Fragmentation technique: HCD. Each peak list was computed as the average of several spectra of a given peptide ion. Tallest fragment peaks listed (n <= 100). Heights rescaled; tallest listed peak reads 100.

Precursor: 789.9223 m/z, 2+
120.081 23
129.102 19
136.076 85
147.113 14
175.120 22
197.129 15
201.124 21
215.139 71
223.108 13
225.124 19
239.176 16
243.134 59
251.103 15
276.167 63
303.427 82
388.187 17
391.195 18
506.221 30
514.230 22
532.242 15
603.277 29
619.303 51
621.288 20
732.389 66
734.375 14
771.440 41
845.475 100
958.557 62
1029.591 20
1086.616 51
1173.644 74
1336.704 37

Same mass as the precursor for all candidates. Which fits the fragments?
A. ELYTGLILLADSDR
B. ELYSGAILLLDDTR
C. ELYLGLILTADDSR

ELYSGAILLLDDTR, candidate B. Number of matched b and y ions: 4 for A, 15 for B and 4 for C.

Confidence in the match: almost certain
Peak labels:
* 136.076 = immonium Y
* 175.120 = y(1)
* 215.139 = a(2)
* 223.108 = internal YS-CO
* 225.124 = b(2)-H2O
* 243.134 = b(2)
* 251.103 = internal YS
* 276.167 = y(2)
* 388.187 = b(3)-H2O
* 391.195 = y(3)
* 506.221 = y(4)
* 532.242 = b(5)-H2O
* 603.277 = b(6)-H2O
* 619.303 = y(5)
* 621.288 = b(6)
* 732.389 = y(6)
* 734.375 = b(7)
* 845.475 = y(7)
* 958.557 = y(8)
* 1029.591 = y(9)
* 1086.616 = y(10)
* 1173.644 = y(11)
* 1336.704 = y(12)